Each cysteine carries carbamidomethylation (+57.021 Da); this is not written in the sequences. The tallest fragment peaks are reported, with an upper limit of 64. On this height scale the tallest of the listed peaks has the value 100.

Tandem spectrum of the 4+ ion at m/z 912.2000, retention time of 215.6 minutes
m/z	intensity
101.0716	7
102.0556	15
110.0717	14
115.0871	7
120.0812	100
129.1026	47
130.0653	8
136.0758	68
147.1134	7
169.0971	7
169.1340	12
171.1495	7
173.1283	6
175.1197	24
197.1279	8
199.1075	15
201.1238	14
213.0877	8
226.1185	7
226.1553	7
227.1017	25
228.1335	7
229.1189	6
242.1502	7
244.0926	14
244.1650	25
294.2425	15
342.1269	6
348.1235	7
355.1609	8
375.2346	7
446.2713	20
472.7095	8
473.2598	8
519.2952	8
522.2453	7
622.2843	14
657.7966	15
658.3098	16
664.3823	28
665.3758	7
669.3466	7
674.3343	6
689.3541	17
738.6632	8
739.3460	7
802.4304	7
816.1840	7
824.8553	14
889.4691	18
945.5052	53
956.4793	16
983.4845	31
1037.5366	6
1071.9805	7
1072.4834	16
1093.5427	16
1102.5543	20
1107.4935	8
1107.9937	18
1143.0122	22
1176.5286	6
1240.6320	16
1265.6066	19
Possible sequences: {"KAGFFLPPDEYVVTDPEQEKNFGFSLQDALSR with an M+1 precursor": 0.65, "KAGFFLPPDEYVVTDPEQEKN(+0.98)FGFSLQDALSR": 0.15, "KAGFFLPPDEYVVTDPEQ(+0.98)EKNFGFSLQDALSR": 0.10}
Protein's organism: Homo sapiens
Neutral mass: 3644.771 Da (M+1 peak)
Explained peaks (top candidate):
175.1197: y1 +R
375.2346: y3 +LS
446.2713: y4 +A
689.3541: y6 +QD
802.4304: y7 +L
889.4691: y8 +S
1093.5427: y10 +GF
1240.6320: y11 +F
983.4845: y17++
664.3823: b6
1102.5543: b10
1265.6066: b11 +Y
120.0812: b3-H2O++
956.4793: b9-NH3
674.3343: b12-NH3++
173.1283: internal-VT-CO
199.1075: internal-PE-CO
201.1238: internal-VT
213.0877: internal-PD
227.1017: internal-PE
242.1502: internal-LQ
244.0926: internal-QD
342.1269: internal-PDE
355.1609: internal-PEQ
101.0716: imm. Q
102.0556: imm. E
136.0758: imm. Y

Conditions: Sample species: Homo sapiens. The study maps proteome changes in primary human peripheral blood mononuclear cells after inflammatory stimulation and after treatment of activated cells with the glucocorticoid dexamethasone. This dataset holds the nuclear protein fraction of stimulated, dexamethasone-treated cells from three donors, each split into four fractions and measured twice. The sample: material: peripheral blood mononuclear cells; treatment: inflammatory stimulation plus dexamethasone; extract: nuclear proteins; method: Q Exactive LC-MS/MS. Proteins were cut into peptides with trypsin. The peptide ions were fragmented by HCD.